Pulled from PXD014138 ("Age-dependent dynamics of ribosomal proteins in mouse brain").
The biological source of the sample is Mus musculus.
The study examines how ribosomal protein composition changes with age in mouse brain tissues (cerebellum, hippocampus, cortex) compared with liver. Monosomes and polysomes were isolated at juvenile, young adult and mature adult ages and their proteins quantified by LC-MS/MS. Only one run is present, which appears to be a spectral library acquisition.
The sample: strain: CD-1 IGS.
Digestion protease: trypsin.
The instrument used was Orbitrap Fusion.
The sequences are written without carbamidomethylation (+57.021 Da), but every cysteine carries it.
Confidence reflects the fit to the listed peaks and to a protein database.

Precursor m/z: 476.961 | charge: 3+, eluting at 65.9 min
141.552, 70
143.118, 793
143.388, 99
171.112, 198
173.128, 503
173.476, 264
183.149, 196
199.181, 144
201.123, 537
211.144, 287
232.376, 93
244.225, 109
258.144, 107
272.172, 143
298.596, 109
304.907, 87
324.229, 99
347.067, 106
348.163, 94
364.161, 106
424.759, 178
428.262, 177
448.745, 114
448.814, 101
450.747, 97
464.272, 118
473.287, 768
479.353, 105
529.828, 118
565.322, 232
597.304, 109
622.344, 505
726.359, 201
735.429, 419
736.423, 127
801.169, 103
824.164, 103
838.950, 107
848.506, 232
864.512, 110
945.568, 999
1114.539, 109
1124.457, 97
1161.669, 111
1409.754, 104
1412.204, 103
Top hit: AVSILPLLGHGVPR (99%)
PTMs: none
Molecular formula: C66H113N19O16
Share of listed intensity explained: 67%
Bond coverage: 10 of 13
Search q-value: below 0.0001
Protein match: WW domain-binding protein 11 (Wbp11, Q923D5)
Residues: 179-192
Species: Mus musculus
Measured neutral mass: 1427.861 Da
Order not shown by the fragments: A1-V2, P13-R14
Labelled peaks:
272.17: y2 +PR
428.26: y4 +GV
565.32: y5 +H
622.34: y6 +G
735.43: y7 +L
848.51: y8 +L
424.76: y8^2
945.57: y9 +P
473.29: y9^2
171.11: b2 +AV
258.14: b3 +S
529.83: b11^2
143.12: a2
173.13: int. SI-CO
183.15: int. LP-CO
201.12: int. SI
211.14: int. LP
324.23: int. ILP